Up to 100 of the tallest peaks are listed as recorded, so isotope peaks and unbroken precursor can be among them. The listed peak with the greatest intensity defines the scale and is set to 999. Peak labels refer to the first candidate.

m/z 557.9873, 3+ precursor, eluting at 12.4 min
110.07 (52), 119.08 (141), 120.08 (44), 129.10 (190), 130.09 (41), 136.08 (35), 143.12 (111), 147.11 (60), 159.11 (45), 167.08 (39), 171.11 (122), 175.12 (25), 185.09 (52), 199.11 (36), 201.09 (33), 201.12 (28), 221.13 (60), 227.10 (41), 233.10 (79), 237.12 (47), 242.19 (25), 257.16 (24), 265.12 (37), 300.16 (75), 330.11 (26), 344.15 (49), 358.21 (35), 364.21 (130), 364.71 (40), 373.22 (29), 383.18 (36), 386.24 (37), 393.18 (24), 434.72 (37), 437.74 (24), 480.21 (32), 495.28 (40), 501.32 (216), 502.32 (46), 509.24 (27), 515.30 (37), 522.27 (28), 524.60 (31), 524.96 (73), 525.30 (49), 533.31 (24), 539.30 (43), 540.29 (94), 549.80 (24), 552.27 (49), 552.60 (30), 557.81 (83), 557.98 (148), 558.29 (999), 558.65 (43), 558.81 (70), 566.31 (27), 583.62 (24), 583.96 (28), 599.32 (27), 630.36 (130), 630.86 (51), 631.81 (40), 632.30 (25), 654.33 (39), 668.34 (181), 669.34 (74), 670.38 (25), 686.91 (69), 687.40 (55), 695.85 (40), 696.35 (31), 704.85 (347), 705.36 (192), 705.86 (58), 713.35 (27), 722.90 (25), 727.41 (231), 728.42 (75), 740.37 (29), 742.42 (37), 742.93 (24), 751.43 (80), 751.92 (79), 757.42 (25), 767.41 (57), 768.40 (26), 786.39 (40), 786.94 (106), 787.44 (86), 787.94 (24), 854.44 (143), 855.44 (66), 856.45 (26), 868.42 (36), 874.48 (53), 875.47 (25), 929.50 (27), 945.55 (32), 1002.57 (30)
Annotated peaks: imm. F 120.08, y1-H2O+ 129.10, y1-NH3+ 130.09, a2+ 143.12, y1+ 147.11, b2+ 171.11, b3+ 300.16, y6++ 364.21, y6++ isotope 364.71, internal-KEK 386.24, y7++ 437.74, y4+ 501.32, y4+ isotope 502.32, y13+++ 524.96, y13+++ isotope 525.30, internal-KEKF 533.31, y9++ 566.31, y5+ 630.36, b6+ 670.38, y11++ 686.91, y6+ 727.41, y6+ isotope 728.42, y12-H2O++ 742.42, y12-H2O++ isotope 742.93, y12++ 751.43, y12++ isotope 751.92, y13++ 786.94, y13++ isotope 787.44, y13++ 2nd isotope 787.94, y7+ 874.48, b8+ 945.55, y8+ 1002.57
Call: VAEIKEKFPEPTRK [very high]
PTMs: none | Formula: C76H126N20O22 | Monoisotopic mass: 1670.9356 Da | Precursor error: +2.7 ppm | Share of listed intensity explained: 34% | Bond coverage: 10 of 13 | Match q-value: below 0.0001 | Protein: RNA 2'-O-methyl modification protein (NOP5/NOP56) (MMP0596, Q6LZM8) | Order not fixed by the main ion series: I4-K5, P11-R13

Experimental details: Organisms in this study: Nitratidesulfovibrio vulgaris str. Hildenborough and Methanococcus maripaludis S2. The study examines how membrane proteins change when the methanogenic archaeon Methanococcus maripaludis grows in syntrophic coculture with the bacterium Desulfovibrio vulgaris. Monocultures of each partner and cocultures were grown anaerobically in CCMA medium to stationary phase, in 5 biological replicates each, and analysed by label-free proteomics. Sample details: treatment: monoculture; material: whole cells; medium: CCMA medium, anaerobic, 37 °C; time: stationary phase. Cleavage enzyme: trypsin. Instrument: Orbitrap Exploris 480, HCD.